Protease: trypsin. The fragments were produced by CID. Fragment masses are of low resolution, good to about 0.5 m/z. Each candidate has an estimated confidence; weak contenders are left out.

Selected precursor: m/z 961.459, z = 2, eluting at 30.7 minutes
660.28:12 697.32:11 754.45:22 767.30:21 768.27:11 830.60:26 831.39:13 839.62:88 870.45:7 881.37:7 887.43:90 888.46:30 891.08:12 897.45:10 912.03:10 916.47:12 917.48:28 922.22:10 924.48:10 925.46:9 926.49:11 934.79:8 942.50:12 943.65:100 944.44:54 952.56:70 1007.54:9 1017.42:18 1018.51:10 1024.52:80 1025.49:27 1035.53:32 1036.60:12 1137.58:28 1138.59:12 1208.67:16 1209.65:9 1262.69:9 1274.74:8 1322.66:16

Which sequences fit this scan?
EDGINANALHGGLNQNER, probability 99%

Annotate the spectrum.
y5: 660.28
y8: 887.43
y9: 1024.52
y10: 1137.58
y11: 1208.67
y12: 1322.66
y14^2+: 754.45
y16^2+: 839.62
b10: 1035.53
b13: 1262.69
b7-NH3: 697.32
b8-H2O: 767.30
b9-NH3: 881.37
b10-H2O: 1017.42
y16-H2O^2+ or y7: 830.60
a10 or y9-NH3: 1007.54
p-H2O^2+: 952.56
y8 isotope: 888.46
y9 isotope: 1025.49
b10 isotope: 1036.60
y10 isotope: 1138.59
y11 isotope: 1209.65

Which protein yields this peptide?
RNA helicase (CHLRE_03g158750v5, A0A2K3DW82), residues 397 to 414.